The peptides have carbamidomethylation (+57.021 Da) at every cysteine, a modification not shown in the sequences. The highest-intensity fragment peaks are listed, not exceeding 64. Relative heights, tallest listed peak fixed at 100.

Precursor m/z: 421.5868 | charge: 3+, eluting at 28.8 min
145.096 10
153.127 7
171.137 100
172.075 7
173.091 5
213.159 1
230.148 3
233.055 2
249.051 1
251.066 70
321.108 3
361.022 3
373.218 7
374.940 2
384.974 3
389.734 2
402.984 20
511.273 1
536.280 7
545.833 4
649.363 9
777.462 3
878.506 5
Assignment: TAVLTKLYPTR
Assignment confidence: near certain
Close rivals: none
Bonds covered: 6 of 10
Source protein: Succinate dehydrogenase flavoprotein subunit (sdhA, I7FYK4)
Position in protein: 31-41
Stretches of unproven order: T1-A2, V3-L4, P9-R11
Annotated peaks:
ion	m/z
a2	145.096
y5	649.363
y4	536.280
y3	373.218
b2	173.091
y7	878.506
y9 2+	545.833
y6	777.462

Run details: The biological source of the sample is Mycolicibacterium smegmatis. Experimental condition: material: cells; genotype: wild type (untagged); time: exponential phase (6 h); medium: Middlebrook 7H9 with 0.2% glycerol and 0.05% Tween 80; extract: anti-FLAG immunoprecipitation eluate. Protease for the digest: trypsin. Instrument = Orbitrap Fusion Lumos; fragmentation = HCD.